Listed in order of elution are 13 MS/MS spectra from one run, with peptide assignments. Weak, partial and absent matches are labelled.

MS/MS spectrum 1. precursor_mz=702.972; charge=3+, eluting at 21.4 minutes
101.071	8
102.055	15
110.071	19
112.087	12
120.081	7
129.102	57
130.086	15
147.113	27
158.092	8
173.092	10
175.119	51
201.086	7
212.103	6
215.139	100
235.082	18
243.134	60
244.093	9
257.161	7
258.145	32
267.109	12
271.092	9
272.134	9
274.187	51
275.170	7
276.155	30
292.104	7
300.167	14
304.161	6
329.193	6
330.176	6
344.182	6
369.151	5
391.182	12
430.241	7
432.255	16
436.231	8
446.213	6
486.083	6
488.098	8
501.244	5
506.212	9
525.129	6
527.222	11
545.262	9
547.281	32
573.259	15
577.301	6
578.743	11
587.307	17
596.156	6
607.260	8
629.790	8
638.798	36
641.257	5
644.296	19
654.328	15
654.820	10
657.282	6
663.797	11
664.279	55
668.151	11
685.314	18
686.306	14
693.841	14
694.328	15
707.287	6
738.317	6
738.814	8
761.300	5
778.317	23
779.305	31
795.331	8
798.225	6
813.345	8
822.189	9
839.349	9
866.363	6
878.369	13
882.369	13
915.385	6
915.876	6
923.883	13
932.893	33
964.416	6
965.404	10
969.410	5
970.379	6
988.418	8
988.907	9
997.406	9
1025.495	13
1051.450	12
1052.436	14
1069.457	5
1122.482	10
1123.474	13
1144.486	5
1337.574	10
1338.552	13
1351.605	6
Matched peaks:
101.071 imm Q
102.055 imm E
110.071 imm H
129.102 y1-H2O
130.086 y1-NH3
147.113 y1
215.139 a2
243.134 b2
258.145 y2-H2O
276.155 y2
344.182 b3
391.182 y3
506.212 y4
607.260 y5
664.279 y6
738.317 y14++
738.814 y14++ isotope
761.300 y7-H2O
779.305 y7
795.331 y15++
839.349 b8-NH3
878.369 y8
882.369 y17++
923.883 y18-H2O++
932.893 y18++
965.404 y9
988.907 y19-NH3++
997.406 y19++
1052.436 y10
1123.474 y11
First choice: IETSSNHSQASSVN[+0.9840]GTDDEK (98%)
Bonds covered: 16 of 19

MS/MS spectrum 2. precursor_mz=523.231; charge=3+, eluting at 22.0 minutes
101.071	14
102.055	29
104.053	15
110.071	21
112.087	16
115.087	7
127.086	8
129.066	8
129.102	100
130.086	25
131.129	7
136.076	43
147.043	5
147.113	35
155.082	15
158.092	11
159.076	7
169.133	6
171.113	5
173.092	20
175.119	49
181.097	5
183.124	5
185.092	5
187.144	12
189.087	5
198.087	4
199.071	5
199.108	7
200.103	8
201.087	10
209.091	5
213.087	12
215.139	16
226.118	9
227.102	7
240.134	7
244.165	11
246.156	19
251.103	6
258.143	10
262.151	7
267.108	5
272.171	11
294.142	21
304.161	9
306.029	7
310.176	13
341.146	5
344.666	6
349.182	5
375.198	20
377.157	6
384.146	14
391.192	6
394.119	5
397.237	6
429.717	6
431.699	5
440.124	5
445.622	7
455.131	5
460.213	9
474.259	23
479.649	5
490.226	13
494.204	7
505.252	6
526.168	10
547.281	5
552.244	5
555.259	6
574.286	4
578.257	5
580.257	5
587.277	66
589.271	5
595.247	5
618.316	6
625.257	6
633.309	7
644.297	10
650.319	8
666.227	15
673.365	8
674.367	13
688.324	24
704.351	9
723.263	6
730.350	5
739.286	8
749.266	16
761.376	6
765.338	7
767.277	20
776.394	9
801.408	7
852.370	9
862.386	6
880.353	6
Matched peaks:
101.071 imm Q
102.055 imm E
104.053 imm M
112.087 imm R-NH3
158.092 y1-NH3
175.119 y1
246.156 y2
375.198 y3
First choice: VEQTETPEM[+15.9949]MEAR as its M+1 isotope (35%); or VEQTETPEMM[+15.9949]EAR as its M+1 isotope (25%)

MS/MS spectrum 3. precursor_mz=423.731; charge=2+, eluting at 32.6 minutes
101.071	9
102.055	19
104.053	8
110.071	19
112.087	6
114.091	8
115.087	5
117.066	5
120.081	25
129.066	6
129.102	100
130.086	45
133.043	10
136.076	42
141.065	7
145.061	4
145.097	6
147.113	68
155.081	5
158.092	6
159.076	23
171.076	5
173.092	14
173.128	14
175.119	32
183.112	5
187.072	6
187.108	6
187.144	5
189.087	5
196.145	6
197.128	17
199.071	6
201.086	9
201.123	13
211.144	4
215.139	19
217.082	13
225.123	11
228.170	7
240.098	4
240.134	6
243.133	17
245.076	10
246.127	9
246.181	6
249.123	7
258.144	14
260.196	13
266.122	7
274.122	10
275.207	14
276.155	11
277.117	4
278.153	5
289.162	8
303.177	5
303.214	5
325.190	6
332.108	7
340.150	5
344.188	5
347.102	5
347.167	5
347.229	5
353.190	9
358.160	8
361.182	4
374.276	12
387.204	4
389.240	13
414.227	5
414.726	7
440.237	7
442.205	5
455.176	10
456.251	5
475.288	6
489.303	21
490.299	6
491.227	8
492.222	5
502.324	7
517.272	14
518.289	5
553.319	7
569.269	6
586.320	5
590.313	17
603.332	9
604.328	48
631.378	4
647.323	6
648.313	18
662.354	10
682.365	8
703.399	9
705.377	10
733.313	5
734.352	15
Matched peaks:
114.091 a1
129.102 y1-H2O
130.086 y1-NH3
147.113 y1
215.139 a2
225.123 b2-H2O
243.133 b2
275.207 y2
332.108 internal TDD
340.150 b3-H2O
344.188 y6-H2O++
353.190 y6++
358.160 b3
374.276 y3
414.726 p-H2O++
455.176 b4-H2O
489.303 y4
586.320 y5-H2O
604.328 y5
705.377 y6
First choice: [+27.9949]-LTDDVKK (70%)

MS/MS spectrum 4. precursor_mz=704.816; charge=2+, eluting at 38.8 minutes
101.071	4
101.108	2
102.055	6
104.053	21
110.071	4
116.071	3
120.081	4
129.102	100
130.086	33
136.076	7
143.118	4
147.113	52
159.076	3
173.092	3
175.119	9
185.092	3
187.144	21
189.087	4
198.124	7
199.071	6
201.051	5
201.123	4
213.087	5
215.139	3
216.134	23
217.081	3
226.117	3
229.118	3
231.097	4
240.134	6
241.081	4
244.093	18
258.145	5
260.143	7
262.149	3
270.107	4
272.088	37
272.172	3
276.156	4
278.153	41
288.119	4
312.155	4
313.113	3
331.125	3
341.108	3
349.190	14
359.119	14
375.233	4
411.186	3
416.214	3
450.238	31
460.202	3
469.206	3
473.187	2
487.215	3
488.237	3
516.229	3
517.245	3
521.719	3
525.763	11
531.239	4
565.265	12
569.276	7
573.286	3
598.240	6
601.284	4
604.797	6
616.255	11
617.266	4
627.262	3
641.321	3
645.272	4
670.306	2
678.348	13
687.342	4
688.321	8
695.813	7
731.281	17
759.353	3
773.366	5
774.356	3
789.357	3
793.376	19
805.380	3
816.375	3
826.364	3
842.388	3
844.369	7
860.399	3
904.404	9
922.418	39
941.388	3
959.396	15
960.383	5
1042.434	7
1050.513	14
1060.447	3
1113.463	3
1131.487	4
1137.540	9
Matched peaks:
101.108 imm K
102.055 imm E
104.053 imm M
129.102 y1-H2O
130.086 y1-NH3
147.113 y1
159.076 internal AS
173.092 internal TA
189.087 internal DT-CO
198.124 internal SK-H2O
199.071 internal DT-H2O
201.051 b2
201.123 internal DI-CO
216.134 internal SK
217.081 internal DT
229.118 internal DI
240.134 internal KE-H2O
244.093 a3
258.145 internal KE
260.143 y2-H2O
270.107 internal DTA-H2O
272.088 b3
278.153 y2
288.119 internal DTA
331.125 a4
341.108 b4-H2O
349.190 y3
359.119 b4
416.214 internal ASKE
450.238 y4
460.202 internal SKED
469.206 b5-H2O
473.187 internal EDID
487.215 b5
517.245 y9-NH3++
521.719 b10-H2O++
525.763 y9++
565.265 y5
569.276 y10++
604.797 y11++
616.255 b6
678.348 y6
695.813 p-H2O++
731.281 b7
793.376 y7
816.375 a8
826.364 b8-H2O
844.369 b8
904.404 y8-H2O
922.418 y8
941.388 b9-H2O
959.396 b9
1042.434 b10-H2O
1050.513 y9
1060.447 b10
1113.463 b11-H2O
1131.487 b11
1137.540 y10
First choice: [+27.9949]-GDASKEDIDTAMK (90%)
Bonds covered: 11 of 12

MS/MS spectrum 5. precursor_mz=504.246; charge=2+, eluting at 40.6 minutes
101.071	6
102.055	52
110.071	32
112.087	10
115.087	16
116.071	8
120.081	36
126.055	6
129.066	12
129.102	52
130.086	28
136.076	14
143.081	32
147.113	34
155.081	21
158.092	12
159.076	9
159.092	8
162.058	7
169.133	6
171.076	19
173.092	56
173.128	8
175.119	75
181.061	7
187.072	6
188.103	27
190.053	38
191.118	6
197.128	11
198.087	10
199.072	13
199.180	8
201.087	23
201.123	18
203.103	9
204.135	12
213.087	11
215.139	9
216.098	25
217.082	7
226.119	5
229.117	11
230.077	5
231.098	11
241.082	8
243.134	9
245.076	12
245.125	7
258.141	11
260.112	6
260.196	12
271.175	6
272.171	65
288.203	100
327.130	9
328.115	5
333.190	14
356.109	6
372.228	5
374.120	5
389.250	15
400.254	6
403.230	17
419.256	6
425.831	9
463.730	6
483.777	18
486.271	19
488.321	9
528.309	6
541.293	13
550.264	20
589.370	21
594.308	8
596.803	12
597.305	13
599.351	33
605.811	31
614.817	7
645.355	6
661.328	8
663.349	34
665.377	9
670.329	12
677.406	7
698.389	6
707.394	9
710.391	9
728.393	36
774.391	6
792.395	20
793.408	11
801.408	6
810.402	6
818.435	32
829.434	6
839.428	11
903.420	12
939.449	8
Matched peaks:
102.055 imm E
112.087 imm R-NH3
158.092 y1-NH3
175.119 y1
188.103 a2
198.087 b2-H2O
199.072 b2-NH3
216.098 b2
271.175 y2-NH3
288.203 y2
327.130 b3-H2O
328.115 b3-NH3
403.230 y3
550.264 y4
599.351 y5-CH4SO
663.349 y5
728.393 y6-CH4SO
792.395 y6
First choice: NTELM[+15.9949]DLR (99%)
Bonds covered: 6 of 7

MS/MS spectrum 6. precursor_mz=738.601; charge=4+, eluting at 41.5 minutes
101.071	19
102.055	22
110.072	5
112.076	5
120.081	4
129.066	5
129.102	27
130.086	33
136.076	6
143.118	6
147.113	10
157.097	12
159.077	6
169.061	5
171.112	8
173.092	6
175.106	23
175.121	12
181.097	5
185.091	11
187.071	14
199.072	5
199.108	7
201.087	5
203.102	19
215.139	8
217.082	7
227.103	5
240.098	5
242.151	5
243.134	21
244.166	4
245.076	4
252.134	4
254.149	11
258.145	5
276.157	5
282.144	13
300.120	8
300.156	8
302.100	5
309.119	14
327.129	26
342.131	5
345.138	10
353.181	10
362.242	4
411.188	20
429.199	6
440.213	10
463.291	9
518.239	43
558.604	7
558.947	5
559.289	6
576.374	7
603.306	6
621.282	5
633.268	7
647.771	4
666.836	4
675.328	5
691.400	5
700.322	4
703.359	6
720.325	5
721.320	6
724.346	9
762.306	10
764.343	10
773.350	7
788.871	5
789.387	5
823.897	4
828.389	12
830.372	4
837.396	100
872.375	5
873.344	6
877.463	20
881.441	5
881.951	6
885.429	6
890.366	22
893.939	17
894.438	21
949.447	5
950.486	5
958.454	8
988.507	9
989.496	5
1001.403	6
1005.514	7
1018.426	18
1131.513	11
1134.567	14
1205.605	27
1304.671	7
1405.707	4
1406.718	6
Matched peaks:
101.071 imm Q
102.055 imm E
129.102 y1-H2O
130.086 y1-NH3
147.113 y1
175.106 a2
185.091 b2-H2O
203.102 b2
282.144 internal VAE-H2O
300.120 b3-H2O
300.156 internal VAE
302.100 internal DEG
362.242 y3
463.291 y4
558.947 y16+++
576.374 y5
603.306 y11++
691.400 y6
703.359 y13++
764.343 b15-H2O++
773.350 b15++
877.463 y8
881.441 y17++
881.951 y17++ isotope
988.507 y9-NH3
1005.514 y9
1134.567 y10
1205.605 y11
1304.671 y12
1405.707 y13
1406.718 y13 isotope
First choice: TTDEGAKNNEESPTATVAEQGEDITSKK as its M+1 isotope (90%)
Bonds covered: 14 of 27

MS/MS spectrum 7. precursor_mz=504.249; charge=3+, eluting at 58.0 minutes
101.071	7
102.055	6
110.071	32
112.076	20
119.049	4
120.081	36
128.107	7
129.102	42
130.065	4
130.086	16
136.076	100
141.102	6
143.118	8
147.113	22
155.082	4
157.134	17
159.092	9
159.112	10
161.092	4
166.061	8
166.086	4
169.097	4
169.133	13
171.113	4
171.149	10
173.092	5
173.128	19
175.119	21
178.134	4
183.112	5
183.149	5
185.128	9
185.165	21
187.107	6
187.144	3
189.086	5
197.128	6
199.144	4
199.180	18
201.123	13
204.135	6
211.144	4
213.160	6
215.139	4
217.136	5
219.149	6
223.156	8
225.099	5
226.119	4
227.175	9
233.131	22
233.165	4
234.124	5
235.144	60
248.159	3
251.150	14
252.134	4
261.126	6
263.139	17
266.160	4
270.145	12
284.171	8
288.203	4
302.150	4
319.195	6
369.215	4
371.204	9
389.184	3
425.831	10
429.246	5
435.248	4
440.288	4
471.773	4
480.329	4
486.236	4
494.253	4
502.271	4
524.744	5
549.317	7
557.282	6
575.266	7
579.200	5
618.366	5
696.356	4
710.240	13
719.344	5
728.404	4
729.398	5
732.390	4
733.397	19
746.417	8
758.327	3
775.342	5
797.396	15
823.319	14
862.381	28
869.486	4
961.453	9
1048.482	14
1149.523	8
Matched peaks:
110.071 imm H
129.102 y1-H2O
130.086 y1-NH3
136.076 imm Y
147.113 y1
159.092 imm W
235.144 a2
263.139 b2
266.160 y2-H2O
284.171 y2
371.204 y3
524.744 y8++
557.282 y4
575.266 y9++
758.327 y5-NH3
775.342 y5
862.381 y6
961.453 y7
1048.482 y8
1149.523 y9
First choice: YVVTSVSW[+31.9898]WSHK (85%)
Bonds covered: 10 of 11

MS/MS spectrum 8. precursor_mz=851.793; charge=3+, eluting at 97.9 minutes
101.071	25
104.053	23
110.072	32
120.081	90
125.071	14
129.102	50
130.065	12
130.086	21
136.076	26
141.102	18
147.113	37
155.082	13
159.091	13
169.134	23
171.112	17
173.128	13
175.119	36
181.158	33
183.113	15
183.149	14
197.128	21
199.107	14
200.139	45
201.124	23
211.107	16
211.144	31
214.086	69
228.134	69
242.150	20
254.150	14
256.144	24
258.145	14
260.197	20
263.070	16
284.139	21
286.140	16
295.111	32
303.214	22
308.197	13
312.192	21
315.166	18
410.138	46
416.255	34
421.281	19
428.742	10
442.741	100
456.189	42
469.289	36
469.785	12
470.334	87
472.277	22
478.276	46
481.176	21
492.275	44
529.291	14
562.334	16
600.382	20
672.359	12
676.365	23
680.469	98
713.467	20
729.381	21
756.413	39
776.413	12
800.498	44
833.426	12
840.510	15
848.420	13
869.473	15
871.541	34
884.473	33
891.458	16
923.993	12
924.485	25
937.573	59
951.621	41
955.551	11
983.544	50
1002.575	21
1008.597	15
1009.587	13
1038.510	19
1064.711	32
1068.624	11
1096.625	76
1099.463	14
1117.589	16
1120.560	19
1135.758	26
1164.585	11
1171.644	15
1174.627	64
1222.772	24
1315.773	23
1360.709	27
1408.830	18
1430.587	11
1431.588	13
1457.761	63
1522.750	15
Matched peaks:
101.071 imm Q
104.053 imm M
110.072 imm H
159.091 imm W
171.112 a2
175.119 y1
199.107 b2
312.192 b3
442.741 b8++
456.189 internal PWGD
478.276 internal HQVI
492.275 b9++
562.334 b5
600.382 y5
713.467 y6
729.381 y13++
756.413 b7
776.413 b14++
800.498 y7
871.541 y8
884.473 b8
955.551 a9
983.544 b9
1002.575 y9
1068.624 a10
1096.625 b10
1174.627 y11
1360.709 y12
1457.761 y13
First choice: [+27.9949]-IGLIHGHQVIPWGDMASLALLQR (90%)
Bonds covered: 15 of 22

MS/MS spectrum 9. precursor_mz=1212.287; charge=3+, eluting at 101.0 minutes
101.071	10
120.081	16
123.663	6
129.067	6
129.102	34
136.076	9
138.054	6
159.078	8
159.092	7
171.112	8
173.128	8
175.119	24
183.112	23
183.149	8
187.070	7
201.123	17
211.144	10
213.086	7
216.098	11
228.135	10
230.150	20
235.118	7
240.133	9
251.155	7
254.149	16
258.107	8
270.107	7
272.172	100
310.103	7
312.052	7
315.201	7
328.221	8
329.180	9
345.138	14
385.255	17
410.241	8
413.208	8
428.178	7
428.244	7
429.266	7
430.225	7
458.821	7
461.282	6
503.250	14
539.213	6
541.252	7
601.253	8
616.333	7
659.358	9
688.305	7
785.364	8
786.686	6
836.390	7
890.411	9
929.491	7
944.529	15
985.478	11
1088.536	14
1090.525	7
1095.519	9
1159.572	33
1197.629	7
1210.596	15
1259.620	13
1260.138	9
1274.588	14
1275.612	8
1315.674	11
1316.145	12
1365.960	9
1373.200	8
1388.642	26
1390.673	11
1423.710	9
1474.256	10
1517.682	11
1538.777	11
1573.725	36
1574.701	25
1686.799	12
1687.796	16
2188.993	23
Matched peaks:
101.071 imm Q
136.076 imm Y
159.092 imm W
173.128 a2
175.119 y1
183.112 b2-H2O
201.123 b2
216.098 internal SAG
254.149 b3-H2O
258.107 internal AGE
272.172 y2
328.221 internal TLL
329.180 b4
345.138 internal SAGE
385.255 y3
429.266 internal TTLL
503.250 internal PLYE
541.252 b6-H2O
616.333 internal PLYEL
688.305 b7
836.390 y15-NH3++
890.411 b9
985.478 b10-H2O
1197.629 b12-H2O
1210.596 y21++
1260.138 y22++
1315.674 b25-H2O++
1316.145 b25-NH3++
1373.200 y24++
1390.673 y12
1474.256 y26++
1538.777 y27++
First choice: LSAGETETTLLVTKPLYELGQNDACLSLCWLPR (90%)
Bonds covered: 11 of 32

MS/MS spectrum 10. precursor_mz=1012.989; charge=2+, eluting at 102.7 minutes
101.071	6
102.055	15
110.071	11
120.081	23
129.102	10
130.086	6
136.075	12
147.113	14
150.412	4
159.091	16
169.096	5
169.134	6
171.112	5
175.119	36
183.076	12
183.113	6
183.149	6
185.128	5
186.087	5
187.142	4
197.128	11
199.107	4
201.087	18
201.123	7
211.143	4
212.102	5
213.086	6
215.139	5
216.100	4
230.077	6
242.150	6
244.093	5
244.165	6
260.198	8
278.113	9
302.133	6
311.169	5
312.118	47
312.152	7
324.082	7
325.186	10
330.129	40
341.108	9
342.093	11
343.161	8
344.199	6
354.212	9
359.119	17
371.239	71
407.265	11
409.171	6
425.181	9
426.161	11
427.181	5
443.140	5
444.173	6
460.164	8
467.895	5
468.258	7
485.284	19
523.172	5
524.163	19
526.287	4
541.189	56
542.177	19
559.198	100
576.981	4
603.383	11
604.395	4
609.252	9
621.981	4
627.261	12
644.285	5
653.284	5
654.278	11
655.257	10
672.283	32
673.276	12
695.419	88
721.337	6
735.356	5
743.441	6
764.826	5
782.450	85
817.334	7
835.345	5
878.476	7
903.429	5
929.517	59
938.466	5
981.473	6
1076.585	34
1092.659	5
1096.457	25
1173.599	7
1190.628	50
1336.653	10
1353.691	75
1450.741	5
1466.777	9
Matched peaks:
102.055 imm E
120.081 imm F
136.075 imm Y
169.134 internal PV-CO
175.119 y1
183.076 b2-H2O
183.149 internal PL-CO
197.128 internal PV
201.087 b2
211.143 internal PL
212.102 internal NP
230.077 internal ND
244.093 internal EN
278.113 internal YN
302.133 a3
311.169 internal NPV
312.118 b3-H2O
325.186 internal PLN
330.129 b3
341.108 internal END-H2O
343.161 internal NDI
354.212 y3-NH3
359.119 internal END
371.239 y3
425.181 internal YNF
426.161 b4-H2O
444.173 b4
460.164 internal TEND
468.258 y4-NH3
485.284 y4
541.189 b5-H2O
542.177 b5-NH3
559.198 b5
644.285 a6
655.257 b6-NH3
672.283 b6
695.419 y6
782.450 y7
817.334 b7-H2O
835.345 b7
929.517 y8
1076.585 y9
1096.457 b9
1173.599 y10-NH3
1190.628 y10
1336.653 y11-NH3
1353.691 y11
1466.777 y12
First choice: [+27.9949]-ATENDIYNFFSPLNPVR (40%); or AT[+27.9949]ENDIYNFFSPLNPVR (25%)

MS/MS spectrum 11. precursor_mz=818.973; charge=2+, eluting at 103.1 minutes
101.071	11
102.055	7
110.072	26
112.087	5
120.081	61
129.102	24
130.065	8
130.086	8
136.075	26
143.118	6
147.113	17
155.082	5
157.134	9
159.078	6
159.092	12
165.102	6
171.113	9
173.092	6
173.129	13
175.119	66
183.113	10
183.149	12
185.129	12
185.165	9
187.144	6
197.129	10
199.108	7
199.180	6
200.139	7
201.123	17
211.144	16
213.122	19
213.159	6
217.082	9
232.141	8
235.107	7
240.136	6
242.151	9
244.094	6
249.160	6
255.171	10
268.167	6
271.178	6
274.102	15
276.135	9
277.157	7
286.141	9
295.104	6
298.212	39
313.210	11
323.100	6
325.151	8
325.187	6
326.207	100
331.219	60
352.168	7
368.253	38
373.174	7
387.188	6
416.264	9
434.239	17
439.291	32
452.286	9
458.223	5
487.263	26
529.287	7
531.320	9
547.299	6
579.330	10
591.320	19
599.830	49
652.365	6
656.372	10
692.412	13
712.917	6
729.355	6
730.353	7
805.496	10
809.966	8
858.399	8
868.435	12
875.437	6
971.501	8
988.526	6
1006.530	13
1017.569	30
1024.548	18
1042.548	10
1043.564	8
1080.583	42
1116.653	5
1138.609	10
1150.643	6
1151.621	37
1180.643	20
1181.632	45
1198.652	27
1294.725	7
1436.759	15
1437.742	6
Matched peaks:
101.071 imm Q
102.055 imm E
112.087 imm R-NH3
175.119 y1
185.129 a2
213.122 b2
298.212 a3
313.210 y2-H2O
326.207 b3
331.219 y2
439.291 b4
452.286 internal PLLQ
529.287 y4-H2O
547.299 y4
591.320 y10-NH3++
599.830 y10++
652.365 internal PLLQAE
656.372 y11++
712.917 y12++
729.355 y6-H2O
730.353 y6-NH3
809.966 p-H2O++
858.399 y7-NH3
875.437 y7
988.526 y8
1180.643 y10-H2O
1181.632 y10-NH3
1198.652 y10
First choice: [+27.9949]-IALLPLLQAETDRR (85%)
Bonds covered: 8 of 13

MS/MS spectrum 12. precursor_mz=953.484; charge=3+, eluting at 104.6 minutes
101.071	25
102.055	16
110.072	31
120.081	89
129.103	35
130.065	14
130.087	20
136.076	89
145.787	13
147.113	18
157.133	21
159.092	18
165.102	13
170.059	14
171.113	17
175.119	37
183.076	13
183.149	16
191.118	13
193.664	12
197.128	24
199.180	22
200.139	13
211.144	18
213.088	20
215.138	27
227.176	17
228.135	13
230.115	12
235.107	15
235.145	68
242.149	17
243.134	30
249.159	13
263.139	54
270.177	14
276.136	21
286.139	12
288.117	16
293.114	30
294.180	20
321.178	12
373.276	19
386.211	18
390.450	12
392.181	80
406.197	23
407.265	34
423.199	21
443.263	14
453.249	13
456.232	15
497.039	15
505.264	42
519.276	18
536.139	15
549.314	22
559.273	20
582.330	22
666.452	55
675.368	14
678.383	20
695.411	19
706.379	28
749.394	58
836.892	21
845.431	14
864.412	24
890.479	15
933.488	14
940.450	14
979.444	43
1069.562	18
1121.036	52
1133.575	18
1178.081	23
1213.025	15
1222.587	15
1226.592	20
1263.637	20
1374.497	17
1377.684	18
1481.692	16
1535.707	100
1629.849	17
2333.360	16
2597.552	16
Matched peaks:
102.055 imm E
110.072 imm H
120.081 imm F
136.076 imm Y
175.119 y1
235.145 a2
263.139 b2
286.139 internal GEV
392.181 b3
406.197 internal YEL
423.199 internal GEVH
505.264 b4
549.314 y4
675.368 b6
749.394 y6
836.892 y14++
864.412 y7
979.444 y17++
1121.036 y20++
1222.587 y10
1535.707 y13
First choice: VYELLGLLGEVHPSEMINN[+0.9840]AENLFR (98%)
Bonds covered: 13 of 24

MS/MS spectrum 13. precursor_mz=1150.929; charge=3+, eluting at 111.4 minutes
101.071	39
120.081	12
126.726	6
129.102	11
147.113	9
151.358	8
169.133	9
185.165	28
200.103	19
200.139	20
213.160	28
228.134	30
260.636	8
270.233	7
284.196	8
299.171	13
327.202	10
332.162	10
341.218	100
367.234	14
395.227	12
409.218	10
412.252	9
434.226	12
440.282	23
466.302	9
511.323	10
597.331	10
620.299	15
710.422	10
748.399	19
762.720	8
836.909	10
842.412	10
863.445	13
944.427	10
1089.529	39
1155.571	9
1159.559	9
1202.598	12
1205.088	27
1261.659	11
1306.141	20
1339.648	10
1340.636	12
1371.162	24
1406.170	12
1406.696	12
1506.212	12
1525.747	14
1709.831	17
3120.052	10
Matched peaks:
101.071 imm Q
129.102 y1-H2O
147.113 y1
185.165 a2
200.103 internal AQ
200.139 internal VQ-CO
213.160 b2
228.134 internal VQ
284.196 internal VLA
299.171 internal QVA
327.202 internal VQV
332.162 internal MSL
341.218 b3
434.226 y4
440.282 b4
511.323 b5
620.299 y5
710.422 b7
748.399 y6
1089.529 y9
1202.598 y10
1205.088 y22++
1261.659 y23++
1339.648 y11
1406.170 y26++
1525.747 y13
1709.831 y15
First choice: IVQVAQAMSLTEDVLAAALADHLPEDKWSAEK as its M+1 isotope (99%)
Bonds covered: 17 of 31

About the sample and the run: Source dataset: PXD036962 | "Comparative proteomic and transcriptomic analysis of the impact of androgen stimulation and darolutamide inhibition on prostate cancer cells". The sample was taken from Homo sapiens. Conditions of this sample: strain: VCaP; material: prostate cancer cell line. Proteolytic enzyme: trypsin. The instrument was Q Exactive Plus, and the fragmentation method was HCD.